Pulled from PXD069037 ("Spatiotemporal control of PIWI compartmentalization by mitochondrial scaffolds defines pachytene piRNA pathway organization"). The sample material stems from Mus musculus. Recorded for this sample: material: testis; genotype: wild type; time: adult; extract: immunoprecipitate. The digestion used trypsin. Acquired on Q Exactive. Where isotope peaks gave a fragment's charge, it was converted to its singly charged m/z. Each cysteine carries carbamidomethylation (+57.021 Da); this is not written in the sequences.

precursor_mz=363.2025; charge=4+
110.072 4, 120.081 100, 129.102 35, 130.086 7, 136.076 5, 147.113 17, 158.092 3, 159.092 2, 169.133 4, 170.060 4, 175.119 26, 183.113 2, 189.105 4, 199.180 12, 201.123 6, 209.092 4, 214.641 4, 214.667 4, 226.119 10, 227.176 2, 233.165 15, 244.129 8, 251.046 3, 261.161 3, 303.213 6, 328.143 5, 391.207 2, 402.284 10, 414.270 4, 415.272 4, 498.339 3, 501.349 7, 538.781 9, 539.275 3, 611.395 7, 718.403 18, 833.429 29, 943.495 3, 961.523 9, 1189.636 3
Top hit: FLIDKN(deam)GCVVKR, probability 0.99
PTMs: deamidation on N6 | Molecular formula: C64H108N18O18S | Calculated monoisotopic mass: 1448.7810 Da | Error: -0.1 ppm | Share of listed intensity explained: 64% | Cleavages seen: 9 of 11 | Protein's organism: Mus musculus | Order not fixed by the main ion series: F1-L2, G7-C8
Fragment ions: 120.081 imm(F) | 158.092 y1-NH3 | 175.119 y1 | 199.180 int. LI-CO | 227.176 int. LI | 233.165 a2 | 244.129 int. DK | 261.161 b2 | 303.213 y2 | 402.284 y3 | 501.349 y4 | 538.781 y9++ | 718.403 y6 | 833.429 y7 | 961.523 y8 | 1189.636 y10